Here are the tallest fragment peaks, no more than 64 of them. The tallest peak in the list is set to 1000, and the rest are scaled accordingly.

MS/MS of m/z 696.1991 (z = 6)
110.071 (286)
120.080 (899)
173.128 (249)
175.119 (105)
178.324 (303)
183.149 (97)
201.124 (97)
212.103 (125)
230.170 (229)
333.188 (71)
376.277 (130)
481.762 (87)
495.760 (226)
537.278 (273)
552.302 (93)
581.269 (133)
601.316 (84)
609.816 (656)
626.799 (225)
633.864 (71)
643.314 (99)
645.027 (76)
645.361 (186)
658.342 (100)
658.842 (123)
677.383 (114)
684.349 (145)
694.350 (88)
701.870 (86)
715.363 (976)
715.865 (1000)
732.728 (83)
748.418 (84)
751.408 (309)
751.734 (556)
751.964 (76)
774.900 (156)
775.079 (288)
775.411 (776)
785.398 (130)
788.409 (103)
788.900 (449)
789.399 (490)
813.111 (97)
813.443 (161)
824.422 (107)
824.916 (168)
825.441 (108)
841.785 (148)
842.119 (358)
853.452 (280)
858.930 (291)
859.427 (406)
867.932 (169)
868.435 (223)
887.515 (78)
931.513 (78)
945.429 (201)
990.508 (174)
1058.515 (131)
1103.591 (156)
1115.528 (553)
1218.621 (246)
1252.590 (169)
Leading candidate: [+229.1629]-DWNPLHIDPNFASLAGFDK[+229.1629]PILHGLC[+57.0215]TFGFSAR - 90%
Molecular formula: C188[13C]8H289N47[15N]2O50S
Precursor error: +0.0 ppm
Intensity explained: 37%
Backbone bonds with an ion: 14 of 32
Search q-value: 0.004
Species: Homo sapiens
Precursor neutral mass: 4171.151 Da
Specificity: one end was not made by the enzyme
Residues whose order the peaks leave open: D1-A12, S13-L14, G16-D18, P20-L22, G29-F30, S31-A32
What each peak is:
m/z 120.080: immonium F
m/z 775.411: y(19)+++ iso1
m/z 1115.528: y(10)
m/z 842.119: y(21)+++ iso1
m/z 751.408: y(18)+++
m/z 775.079: y(19)+++
m/z 110.071: immonium H
m/z 537.278: y(5)
m/z 230.170: tag ion
m/z 626.799: y(11)++
m/z 945.429: y(8)
m/z 1252.590: y(11)
m/z 841.785: y(21)+++
m/z 684.349: y(6)
m/z 1058.515: y(9)
m/z 785.398: y(7)
m/z 677.383: internal-GFDK[+229.1629]
m/z 175.119: y(1)
m/z 788.409: y(14)++
m/z 645.027: y(15)+++
m/z 333.188: y(3)

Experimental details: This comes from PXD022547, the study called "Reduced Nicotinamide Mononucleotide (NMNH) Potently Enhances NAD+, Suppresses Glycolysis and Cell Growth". Source organism: Homo sapiens. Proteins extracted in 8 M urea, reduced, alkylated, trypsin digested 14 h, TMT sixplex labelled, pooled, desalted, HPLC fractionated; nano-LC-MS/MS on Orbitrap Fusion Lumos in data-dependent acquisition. Sample details: material: cultured cells. The digesting enzyme was trypsin. Mass spectrometer: Orbitrap Fusion Lumos. Fragmentation method: HCD.